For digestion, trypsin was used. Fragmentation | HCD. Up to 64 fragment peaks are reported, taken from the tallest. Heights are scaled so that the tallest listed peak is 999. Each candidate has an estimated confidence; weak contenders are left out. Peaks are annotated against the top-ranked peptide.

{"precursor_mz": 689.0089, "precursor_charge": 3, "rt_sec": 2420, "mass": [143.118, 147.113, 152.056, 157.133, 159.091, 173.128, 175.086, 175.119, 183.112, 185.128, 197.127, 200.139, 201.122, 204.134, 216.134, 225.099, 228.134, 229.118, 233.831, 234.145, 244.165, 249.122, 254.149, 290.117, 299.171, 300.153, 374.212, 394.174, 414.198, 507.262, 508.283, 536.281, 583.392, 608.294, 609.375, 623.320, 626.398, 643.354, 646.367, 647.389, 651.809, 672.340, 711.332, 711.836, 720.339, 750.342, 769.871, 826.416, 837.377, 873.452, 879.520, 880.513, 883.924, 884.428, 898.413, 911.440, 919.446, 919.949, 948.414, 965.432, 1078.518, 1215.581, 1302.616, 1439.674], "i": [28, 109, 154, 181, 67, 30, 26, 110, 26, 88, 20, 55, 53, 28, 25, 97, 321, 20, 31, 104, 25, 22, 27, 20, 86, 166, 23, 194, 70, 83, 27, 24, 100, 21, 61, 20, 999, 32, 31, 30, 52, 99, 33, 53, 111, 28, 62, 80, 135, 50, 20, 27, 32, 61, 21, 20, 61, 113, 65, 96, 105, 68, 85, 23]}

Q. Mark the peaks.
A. 147.113 is y(1); 234.145 is y(2); 394.174 is y(3); 507.262 is y(4); 750.342 is y(6); 837.377 is y(7); 965.432 is y(8); 1078.518 is y(9); 1215.581 is y(10); 608.294 is y(10)++; 1302.616 is y(11); 651.809 is y(11)++; 1439.674 is y(12); 720.339 is y(12)++; 769.871 is y(13)++; 826.416 is y(14)++; 883.924 is y(15)++; 919.446 is y(16)++; 228.134 is b(2); 299.171 is b(3); 414.198 is b(4); 216.134 is y(2)-H2O; 948.414 is y(8)-NH3; 711.332 is y(12)-H2O++; 200.139 is a(2); 157.133 is internal LA-CO; 185.128 is internal LA; 201.122 is internal DL-CO; 225.099 is internal HS; 229.118 is internal DL; 300.153 is internal LAD; 711.836 is y(12)-H2O++ isotope; 884.428 is y(15)++ isotope; 919.949 is y(16)++ isotope

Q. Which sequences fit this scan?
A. [Carbamyl]-ALADLVHSHIQSNELC[Carbamidomethyl]SK, 99%

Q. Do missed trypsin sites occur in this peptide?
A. None were missed.

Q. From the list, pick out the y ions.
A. y1, y2, y3, y4, y6, y7, y8, y9, y10, y11, y12, y13, y14, y15 and y16.

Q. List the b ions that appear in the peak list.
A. b2, b3 and b4.